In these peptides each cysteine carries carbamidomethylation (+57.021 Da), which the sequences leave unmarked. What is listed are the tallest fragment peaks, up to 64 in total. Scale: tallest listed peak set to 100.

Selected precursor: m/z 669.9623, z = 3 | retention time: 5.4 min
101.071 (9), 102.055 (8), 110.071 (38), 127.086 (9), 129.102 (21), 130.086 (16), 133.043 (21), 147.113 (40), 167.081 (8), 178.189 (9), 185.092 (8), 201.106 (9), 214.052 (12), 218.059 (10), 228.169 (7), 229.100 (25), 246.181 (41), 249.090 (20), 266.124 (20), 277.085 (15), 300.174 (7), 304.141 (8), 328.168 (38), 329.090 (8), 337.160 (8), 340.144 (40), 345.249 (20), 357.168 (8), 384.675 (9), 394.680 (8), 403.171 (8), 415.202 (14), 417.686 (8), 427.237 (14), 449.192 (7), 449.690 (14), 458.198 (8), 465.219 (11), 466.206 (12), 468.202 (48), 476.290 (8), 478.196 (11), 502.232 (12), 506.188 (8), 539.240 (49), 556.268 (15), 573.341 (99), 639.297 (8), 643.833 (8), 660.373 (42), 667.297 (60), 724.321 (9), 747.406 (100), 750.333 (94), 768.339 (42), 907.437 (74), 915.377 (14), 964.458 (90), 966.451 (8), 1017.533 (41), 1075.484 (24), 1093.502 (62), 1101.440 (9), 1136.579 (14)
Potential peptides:
1) AMHQAQTM(+15.99)EGCSSPMVVK (almost certain)
Modifications: oxidation on M8 | Elemental formula: C80H134N24O28S4 | Mass error: -1.6 ppm | Bonds covered: 15 of 17 | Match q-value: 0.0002 | Measured neutral mass: 2006.865 Da | Order not shown by the fragments: A1-H3
Peak assignments:
- y1, 147.113
- y2, 246.181
- y3, 345.249
- y4, 476.290
- y5, 573.341
- y6, 660.373
- y7, 747.406
- y8, 907.437
- y9, 964.458
- y10, 1093.502
- b3, 340.144
- b4, 468.202
- b5, 539.240
- b6, 667.297
- b7, 768.339
- b7++, 384.675
- b8, 915.377
- b8++, 458.198
- b10, 1101.440
- y1-H2O, 129.102
- y1-NH3, 130.086
- y2-H2O, 228.169
- y10-H2O, 1075.484
- b7-H2O, 750.333
- b8-H2O++, 449.192
- internal-SP-H2O, 167.081
- internal-SP, 185.092
- internal-PM-CO, 201.106
- internal-GC, 218.059
- internal-PM, 229.100
- internal-TM(+15.99), 249.090
- internal-HQ, 266.124
- internal-M(+15.99)E, 277.085
- internal-PMV, 328.168
- internal-HQA, 337.160
- internal-SPMV, 415.202
- internal-PMVV, 427.237
- internal-HQAQ, 465.219
- internal-QTM(+15.99)E, 506.188
- Imm-Q, 101.071
- Imm-E, 102.055
- Imm-H, 110.071
- Imm-C(cam), 133.043

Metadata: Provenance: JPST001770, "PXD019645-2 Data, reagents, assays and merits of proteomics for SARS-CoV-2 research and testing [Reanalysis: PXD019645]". Digestion was done with trypsin. Source instrument: Orbitrap Fusion Lumos.